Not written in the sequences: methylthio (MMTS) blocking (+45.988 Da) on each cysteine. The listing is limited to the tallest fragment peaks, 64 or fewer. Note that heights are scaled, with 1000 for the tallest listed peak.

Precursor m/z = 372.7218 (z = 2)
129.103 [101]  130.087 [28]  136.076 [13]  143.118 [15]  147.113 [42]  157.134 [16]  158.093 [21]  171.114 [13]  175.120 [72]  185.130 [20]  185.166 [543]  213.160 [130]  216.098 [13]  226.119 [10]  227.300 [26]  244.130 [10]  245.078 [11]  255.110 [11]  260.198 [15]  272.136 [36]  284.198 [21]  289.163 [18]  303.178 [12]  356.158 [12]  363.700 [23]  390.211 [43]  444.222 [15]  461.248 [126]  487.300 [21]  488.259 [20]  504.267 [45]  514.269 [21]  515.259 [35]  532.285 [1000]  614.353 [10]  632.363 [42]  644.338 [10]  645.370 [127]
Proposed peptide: VIAATNR
Match probability: 50%
Next best: VLAATNR, 50%
Precursor neutral mass: 743.429 Da
Annotated peaks (top candidate):
  532.285 y5+
  185.166 a2+
  213.160 b2+
  645.370 y6+
  461.248 y4+
  175.120 y1+
  390.211 y3+
  272.136 y2-NH3+
  515.259 y5-NH3+
  158.093 y1-NH3+
  284.198 b3+
  185.130 internal IA
  289.163 y2+
  157.134 internal IA-CO
  444.222 y4-NH3+
  216.098 internal TN
  244.130 internal AAT
  226.119 internal AAT-H2O

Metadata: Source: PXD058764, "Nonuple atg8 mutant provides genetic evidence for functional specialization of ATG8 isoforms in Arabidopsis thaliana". The sample derives from Arabidopsis thaliana. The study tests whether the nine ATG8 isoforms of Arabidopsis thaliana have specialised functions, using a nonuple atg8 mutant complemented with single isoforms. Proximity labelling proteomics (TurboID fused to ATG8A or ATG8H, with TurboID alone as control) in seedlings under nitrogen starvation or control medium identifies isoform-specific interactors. Sample details: strain: Col-0; material: seedlings, 7-day-old; extract: streptavidin pull-down of biotinylated proteins, on-bead trypsin digest. Peptides were generated by digestion with trypsin. Instrument and fragmentation method: Orbitrap Exploris 480, HCD.